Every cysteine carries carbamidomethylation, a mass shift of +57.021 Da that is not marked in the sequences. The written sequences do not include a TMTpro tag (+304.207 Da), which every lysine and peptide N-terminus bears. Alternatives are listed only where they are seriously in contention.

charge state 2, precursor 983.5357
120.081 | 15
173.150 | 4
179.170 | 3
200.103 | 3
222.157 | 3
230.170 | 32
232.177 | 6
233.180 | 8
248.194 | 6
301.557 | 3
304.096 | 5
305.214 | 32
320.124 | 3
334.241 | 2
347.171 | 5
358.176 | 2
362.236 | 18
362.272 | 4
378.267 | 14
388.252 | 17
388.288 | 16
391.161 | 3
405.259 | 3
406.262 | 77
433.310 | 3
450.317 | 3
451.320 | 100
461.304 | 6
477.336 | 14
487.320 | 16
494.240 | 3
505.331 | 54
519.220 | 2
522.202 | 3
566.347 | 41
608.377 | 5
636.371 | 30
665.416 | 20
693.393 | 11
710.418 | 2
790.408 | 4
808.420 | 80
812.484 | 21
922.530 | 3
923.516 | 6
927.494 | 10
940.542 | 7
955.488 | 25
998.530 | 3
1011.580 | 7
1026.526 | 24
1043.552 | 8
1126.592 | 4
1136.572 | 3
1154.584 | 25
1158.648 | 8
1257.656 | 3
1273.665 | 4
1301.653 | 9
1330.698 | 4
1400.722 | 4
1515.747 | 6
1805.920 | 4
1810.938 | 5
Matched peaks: 451.320 = y1; 566.347 = y2; 665.416 = y3; 812.484 = y4; 940.542 = y5; 1011.580 = y6; 1158.648 = y7; 1273.665 = y8; 1330.698 = y9; 406.262 = b1; 505.331 = b2; 636.371 = b3; 693.393 = b4; 808.420 = b5; 955.488 = b6; 1026.526 = b7; 1154.584 = b8; 1301.653 = b9; 1400.722 = b10; 1515.747 = b11; 433.310 = y1-H2O; 922.530 = y5-H2O; 923.516 = y5-NH3; 487.320 = b2-H2O; 790.408 = b5-H2O; 1136.572 = b8-H2O; 378.267 = a1; 477.336 = a2; 608.377 = a3; 927.494 = a6; 998.530 = a7; 1126.592 = a8; 200.103 = int. AQ; 304.096 = int. MGD; 320.124 = int. GDF; 347.171 = int. FAQ; 391.161 = int. GDFA; 494.240 = int. FAQF; 120.081 = imm(F); 305.214 = intact tag
Putative peptide: TVMGDFAQFVDK
Estimated probability: 0.99
Elemental formula: C77[13C]14H142N16[15N]4O25S
Calculated mass: 1965.0527 Da
Precursor mass error: +2.1 ppm
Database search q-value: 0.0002
Protein's organism: Rattus norvegicus
Observed mass: 1965.057 Da
Residues the ladder does not order: none

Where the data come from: The sample originates from Rattus norvegicus. Experimental condition: material: whole brain. Cleavage enzyme: trypsin. Fragmentation: HCD; instrument: Orbitrap Fusion.